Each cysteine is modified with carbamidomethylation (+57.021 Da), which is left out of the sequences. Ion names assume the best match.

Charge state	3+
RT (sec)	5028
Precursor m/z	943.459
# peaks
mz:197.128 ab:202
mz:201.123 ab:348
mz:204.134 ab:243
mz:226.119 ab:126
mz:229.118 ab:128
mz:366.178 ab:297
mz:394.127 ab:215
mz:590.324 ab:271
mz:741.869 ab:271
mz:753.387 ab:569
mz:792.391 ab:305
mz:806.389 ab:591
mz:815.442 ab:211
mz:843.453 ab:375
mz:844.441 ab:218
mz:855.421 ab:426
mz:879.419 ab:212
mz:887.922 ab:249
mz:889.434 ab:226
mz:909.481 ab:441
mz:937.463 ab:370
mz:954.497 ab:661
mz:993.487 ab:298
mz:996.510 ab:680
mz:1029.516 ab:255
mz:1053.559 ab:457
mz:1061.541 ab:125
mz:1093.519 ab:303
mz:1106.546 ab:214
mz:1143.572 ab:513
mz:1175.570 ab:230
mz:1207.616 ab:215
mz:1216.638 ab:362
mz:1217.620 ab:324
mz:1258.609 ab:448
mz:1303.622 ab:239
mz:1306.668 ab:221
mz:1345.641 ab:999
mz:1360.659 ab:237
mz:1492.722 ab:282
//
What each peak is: 201.123 a2 | 204.134 y2 | 229.118 b2 | 366.178 b3 | 741.869 b13 2+ | 806.389 b14 2+ | 843.453 b7 | 855.421 y7 | 879.419 b15-NH3 2+ | 887.922 b15 2+ | 937.463 b16 2+ | 954.497 y8 | 1053.559 y9 | 1216.638 y10 | 1303.622 b22-H2O 2+
Peptide call: VEHINLHPELDGQEYVVEFDFLGK as its M+1 isotope (good, 90%)
Intensity explained: 39% | Cleavages seen: 9 of 23 | Source protein: DNA topoisomerase 1 (TOP1, P11387) | Position in protein: 509-532 | Protein's organism: Homo sapiens | Residues the ladder does not order: V1-E2, I4-H7, P8-Q13, E18-L22, G23-K24

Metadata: The material is from Homo sapiens. Sample conditions: material: lung tissue; clinical group: lung adenocarcinoma tumor; method: nanoLC-MS/MS, Q Exactive Plus, data-dependent, label-free. Peptides were generated by digestion with trypsin. How were the ions fragmented? By HCD.